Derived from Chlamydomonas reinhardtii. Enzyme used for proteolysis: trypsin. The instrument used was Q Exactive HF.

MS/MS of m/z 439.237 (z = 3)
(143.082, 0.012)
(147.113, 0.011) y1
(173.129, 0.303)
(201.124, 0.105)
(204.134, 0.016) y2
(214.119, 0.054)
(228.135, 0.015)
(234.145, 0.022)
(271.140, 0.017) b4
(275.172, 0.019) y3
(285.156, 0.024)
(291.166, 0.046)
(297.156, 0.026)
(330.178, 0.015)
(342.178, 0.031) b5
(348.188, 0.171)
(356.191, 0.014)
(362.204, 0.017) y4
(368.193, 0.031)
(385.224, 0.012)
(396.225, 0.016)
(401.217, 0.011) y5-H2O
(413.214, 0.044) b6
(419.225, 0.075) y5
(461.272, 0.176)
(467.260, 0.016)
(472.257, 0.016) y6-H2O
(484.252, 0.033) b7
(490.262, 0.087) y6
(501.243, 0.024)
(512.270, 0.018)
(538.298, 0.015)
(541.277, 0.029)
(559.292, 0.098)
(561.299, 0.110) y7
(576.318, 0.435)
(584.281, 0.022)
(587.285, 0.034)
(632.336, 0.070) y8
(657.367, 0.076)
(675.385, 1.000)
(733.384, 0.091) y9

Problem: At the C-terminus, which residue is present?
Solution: It is lysine (K).

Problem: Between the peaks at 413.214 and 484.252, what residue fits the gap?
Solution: That is a gap of 71.038, so it matches alanine (A) (residue mass 71.037).

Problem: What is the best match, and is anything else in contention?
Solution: GAAAAAAVTAAAGSAGK [high]